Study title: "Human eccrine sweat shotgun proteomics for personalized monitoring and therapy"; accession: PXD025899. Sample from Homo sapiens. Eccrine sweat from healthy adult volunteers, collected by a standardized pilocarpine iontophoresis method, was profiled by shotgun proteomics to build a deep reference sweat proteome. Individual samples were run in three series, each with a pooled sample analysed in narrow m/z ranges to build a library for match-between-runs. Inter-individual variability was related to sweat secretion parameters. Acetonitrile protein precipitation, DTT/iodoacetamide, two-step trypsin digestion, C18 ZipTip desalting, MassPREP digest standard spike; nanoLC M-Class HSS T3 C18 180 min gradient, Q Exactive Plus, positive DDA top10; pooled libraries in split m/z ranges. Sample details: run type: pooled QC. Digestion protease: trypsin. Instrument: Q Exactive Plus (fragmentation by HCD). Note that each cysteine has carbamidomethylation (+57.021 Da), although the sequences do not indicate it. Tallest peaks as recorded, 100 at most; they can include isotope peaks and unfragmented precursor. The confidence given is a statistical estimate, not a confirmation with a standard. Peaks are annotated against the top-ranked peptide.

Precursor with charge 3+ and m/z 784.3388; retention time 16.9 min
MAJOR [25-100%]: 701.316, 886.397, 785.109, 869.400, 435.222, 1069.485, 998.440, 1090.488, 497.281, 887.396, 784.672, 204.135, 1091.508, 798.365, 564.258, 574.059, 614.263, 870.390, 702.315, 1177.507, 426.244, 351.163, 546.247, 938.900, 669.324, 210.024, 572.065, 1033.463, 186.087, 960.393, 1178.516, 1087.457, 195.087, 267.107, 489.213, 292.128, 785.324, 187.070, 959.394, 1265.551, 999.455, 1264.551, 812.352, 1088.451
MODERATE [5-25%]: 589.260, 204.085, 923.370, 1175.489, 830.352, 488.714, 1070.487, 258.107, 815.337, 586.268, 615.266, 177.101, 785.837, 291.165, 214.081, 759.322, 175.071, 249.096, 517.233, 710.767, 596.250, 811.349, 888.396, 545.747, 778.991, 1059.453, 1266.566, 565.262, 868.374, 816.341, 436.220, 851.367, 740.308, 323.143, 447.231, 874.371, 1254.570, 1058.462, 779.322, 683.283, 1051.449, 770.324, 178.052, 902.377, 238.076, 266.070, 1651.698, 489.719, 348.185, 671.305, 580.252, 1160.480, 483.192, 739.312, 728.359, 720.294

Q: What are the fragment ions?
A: {"701.32": "y7", "886.40": "y9", "435.22": "y5", "1090.49": "y11", "887.40": "y9 iso1", "204.14": "y2", "564.26": "y6", "614.26": "b6", "702.32": "y7 iso1", "1177.51": "y12", "351.16": "y7^2", "546.25": "y6-18", "1033.46": "y10", "960.39": "b11 iso1", "1178.52": "y12 iso1", "1087.46": "b12", "292.13": "b3", "959.39": "b11", "1265.55": "y13 iso1", "1264.55": "y13", "812.35": "y8-17", "589.26": "y12^2", "815.34": "b9", "586.27": "a6", "615.27": "b6 iso1", "291.17": "y3", "517.23": "y10^2", "596.25": "b6-18", "888.40": "y9 iso2", "545.75": "y11^2", "1059.45": "a12", "565.26": "y6 iso1", "868.37": "y9-18", "816.34": "b9 iso1", "740.31": "b8-18", "323.14": "internal-GQH", "874.37": "a10", "902.38": "b10", "348.19": "y4", "580.25": "y12-18^2", "1160.48": "y12-17"}

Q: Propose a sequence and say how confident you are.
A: {"SGFGQHGSGSGQSSGFGQHESGSGK": "99%"}

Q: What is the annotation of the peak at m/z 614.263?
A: That peak, m/z 614.263, is b6: the first 6 residues (SGFGQH), charge 1+.